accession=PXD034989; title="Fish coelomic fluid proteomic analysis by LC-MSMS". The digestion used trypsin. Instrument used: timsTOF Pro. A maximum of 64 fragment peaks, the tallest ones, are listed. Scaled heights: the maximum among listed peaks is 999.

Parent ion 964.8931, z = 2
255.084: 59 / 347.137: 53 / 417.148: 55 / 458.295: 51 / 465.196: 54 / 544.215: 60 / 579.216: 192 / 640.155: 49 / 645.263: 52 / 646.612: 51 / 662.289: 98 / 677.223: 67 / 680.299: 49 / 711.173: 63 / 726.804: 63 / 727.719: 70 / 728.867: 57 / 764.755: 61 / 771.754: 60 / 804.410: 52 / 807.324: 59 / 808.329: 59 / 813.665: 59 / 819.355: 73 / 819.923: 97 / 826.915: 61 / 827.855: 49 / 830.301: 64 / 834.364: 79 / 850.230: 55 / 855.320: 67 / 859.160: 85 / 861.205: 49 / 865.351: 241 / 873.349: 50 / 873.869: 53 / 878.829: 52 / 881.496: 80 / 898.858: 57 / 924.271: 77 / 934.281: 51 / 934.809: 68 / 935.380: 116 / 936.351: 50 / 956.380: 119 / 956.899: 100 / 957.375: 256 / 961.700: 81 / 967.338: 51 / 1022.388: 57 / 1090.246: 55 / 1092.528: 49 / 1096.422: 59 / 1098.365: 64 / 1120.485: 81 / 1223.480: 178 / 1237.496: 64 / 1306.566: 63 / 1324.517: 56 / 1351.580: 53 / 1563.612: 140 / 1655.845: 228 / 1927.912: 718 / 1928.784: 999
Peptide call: ANYQQTQC(cam)QDIDEC(cam)R
Chance of being right: 99%
Calculated mass: 1927.7789 Da | Cleavages seen: 8 of 14 | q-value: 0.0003 | Neutral mass: 1927.772 Da | Order taken from the database: A1-Q4, D12-R15
Matched peaks: 579.22 y4, 726.80 y11²⁺, 807.32 y6, 808.33 y6 iso1, 834.36 b7, 935.38 y7, 956.38 prec-NH3²⁺, 1223.48 y9, 1237.50 b10, 1324.52 y10, 1563.61 y12-NH3, 1928.78 prec